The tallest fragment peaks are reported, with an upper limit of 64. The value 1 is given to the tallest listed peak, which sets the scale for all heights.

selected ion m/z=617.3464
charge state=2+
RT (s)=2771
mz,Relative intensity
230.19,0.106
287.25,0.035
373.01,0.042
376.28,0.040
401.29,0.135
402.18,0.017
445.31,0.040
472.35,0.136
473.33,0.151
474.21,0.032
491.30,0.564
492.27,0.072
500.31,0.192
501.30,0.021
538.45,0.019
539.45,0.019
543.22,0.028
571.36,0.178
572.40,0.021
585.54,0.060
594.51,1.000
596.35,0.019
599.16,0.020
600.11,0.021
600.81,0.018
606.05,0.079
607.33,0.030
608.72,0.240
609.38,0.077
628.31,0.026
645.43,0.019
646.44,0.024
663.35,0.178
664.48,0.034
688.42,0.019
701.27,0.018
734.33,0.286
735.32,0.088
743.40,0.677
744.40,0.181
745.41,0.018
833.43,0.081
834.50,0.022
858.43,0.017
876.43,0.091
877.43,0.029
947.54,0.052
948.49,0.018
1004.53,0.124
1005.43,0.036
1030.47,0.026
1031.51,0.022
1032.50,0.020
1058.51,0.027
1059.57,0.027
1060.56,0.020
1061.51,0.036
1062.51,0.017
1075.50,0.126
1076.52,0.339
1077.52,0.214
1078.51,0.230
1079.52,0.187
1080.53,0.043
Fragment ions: y1 +K[TMT6plex] at 376.28 | y2 +S[Formyl] at 491.30 | y4 +GD at 663.35 | y5 +A at 734.33 | y6 +V at 833.43 | y7 +N at 947.54 | b1 +[TMT6plex]-G at 287.25 | b2 +N at 401.29 | b3 +V at 500.31 | b4 +A at 571.36 | b5 +G at 628.31 | b6 +D at 743.40 | b7 +S[Formyl] at 858.43 | y2-H2O at 473.33 | a3 at 472.35 | b2 isotope at 402.18 | y2 isotope at 492.27 | b3 isotope at 501.30 | b4 isotope at 572.40 | y4 isotope at 664.48 | y5 isotope at 735.32 | b6 isotope at 744.40 | y6 isotope at 834.50 | y7 isotope at 948.49
Putative peptide: [TMT6plex]-GNVAGDS[Formyl]K[TMT6plex] - 0.90
PTMs: a TMT 6/10/11-plex tag on the N-terminus, formylation on S7 and a TMT 6/10/11-plex tag on K8
Chemical formula: C46[13C]8H90N12[15N]2O18
Theoretical neutral mass: 1232.6767 Da
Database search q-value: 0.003
Measured neutral mass: 1232.678 Da
Residues the ladder does not order: none

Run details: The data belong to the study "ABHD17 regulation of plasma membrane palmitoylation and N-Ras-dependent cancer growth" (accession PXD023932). Sampled organism(s): Homo sapiens. Conditions of this sample: strain: OCI-AML3; material: cells. Digest: trypsin. Tandem mass spectra were obtained by CID. The fragment scans are low resolution (about ±0.5 m/z).